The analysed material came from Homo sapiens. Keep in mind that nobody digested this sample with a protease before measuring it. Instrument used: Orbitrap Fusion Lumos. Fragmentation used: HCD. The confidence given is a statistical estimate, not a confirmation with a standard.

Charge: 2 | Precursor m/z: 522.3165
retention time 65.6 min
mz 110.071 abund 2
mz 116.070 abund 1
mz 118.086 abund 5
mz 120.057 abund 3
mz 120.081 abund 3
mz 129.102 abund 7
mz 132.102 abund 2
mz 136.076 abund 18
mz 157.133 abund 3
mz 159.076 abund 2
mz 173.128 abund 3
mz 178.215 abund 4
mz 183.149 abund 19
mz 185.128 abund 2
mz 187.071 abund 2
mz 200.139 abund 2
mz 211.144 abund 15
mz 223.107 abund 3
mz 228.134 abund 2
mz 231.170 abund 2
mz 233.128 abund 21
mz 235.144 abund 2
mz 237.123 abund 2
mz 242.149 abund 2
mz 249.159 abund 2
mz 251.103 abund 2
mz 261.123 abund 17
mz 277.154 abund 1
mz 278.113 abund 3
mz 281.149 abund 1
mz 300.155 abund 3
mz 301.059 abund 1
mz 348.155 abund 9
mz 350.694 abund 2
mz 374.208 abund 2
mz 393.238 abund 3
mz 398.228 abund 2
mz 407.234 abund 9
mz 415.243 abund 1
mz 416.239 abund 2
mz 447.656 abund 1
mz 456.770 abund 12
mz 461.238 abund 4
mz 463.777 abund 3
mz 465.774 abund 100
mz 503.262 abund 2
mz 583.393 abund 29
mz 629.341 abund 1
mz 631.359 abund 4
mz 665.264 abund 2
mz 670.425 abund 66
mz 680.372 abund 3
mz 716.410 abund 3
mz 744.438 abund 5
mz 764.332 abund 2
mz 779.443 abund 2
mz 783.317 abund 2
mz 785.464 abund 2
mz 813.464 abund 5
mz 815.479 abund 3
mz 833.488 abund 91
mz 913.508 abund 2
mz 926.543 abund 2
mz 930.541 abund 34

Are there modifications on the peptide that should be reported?
No reportable modification.

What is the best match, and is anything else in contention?
LPYSPRVLV, firm, 99%

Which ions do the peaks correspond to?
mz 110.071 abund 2 ?
mz 116.070 abund 1 ?
mz 118.086 abund 5 y1
mz 120.057 abund 3 ?
mz 120.081 abund 3 ?
mz 129.102 abund 7 ?
mz 132.102 abund 2 ?
mz 136.076 abund 18 immonium Y
mz 157.133 abund 3 ?
mz 159.076 abund 2 ?
mz 173.128 abund 3 ?
mz 178.215 abund 4 ?
mz 183.149 abund 19 a2
mz 185.128 abund 2 ?
mz 187.071 abund 2 ?
mz 200.139 abund 2 ?
mz 211.144 abund 15 b2
mz 223.107 abund 3 internal YS-CO
mz 228.134 abund 2 ?
mz 231.170 abund 2 y2
mz 233.128 abund 21 internal PY-CO
mz 235.144 abund 2 ?
mz 237.123 abund 2 ?
mz 242.149 abund 2 ?
mz 249.159 abund 2 ?
mz 251.103 abund 2 internal YS
mz 261.123 abund 17 internal PY
mz 277.154 abund 1 ?
mz 278.113 abund 3 ?
mz 281.149 abund 1 ?
mz 300.155 abund 3 ?
mz 301.059 abund 1 ?
mz 348.155 abund 9 internal PYS
mz 350.694 abund 2 ?
mz 374.208 abund 2 b3
mz 393.238 abund 3 ?
mz 398.228 abund 2 b7-H2O++
mz 407.234 abund 9 b7++
mz 415.243 abund 1 ?
mz 416.239 abund 2 ?
mz 447.656 abund 1 ?
mz 456.770 abund 12 y8-H2O++
mz 461.238 abund 4 b4
mz 463.777 abund 3 b8++
mz 465.774 abund 100 y8++
mz 503.262 abund 2 ?
mz 583.393 abund 29 y5
mz 629.341 abund 1 ?
mz 631.359 abund 4 ?
mz 665.264 abund 2 ?
mz 670.425 abund 66 y6
mz 680.372 abund 3 ?
mz 716.410 abund 3 ?
mz 744.438 abund 5 ?
mz 764.332 abund 2 ?
mz 779.443 abund 2 ?
mz 783.317 abund 2 ?
mz 785.464 abund 2 a7
mz 813.464 abund 5 b7
mz 815.479 abund 3 y7-H2O
mz 833.488 abund 91 y7
mz 913.508 abund 2 y8-NH3
mz 926.543 abund 2 b8
mz 930.541 abund 34 y8

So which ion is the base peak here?
Peak at m/z 465.774, assigned y8++: the last 8 residues (PYSPRVLV), charge 2+.

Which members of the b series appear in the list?
b2, b3, b4, b7 and b8.

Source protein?
Battenin (CLN3, Q13286), residues 122 to 130.

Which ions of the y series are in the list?
y1, y2, y5, y6, y7 and y8.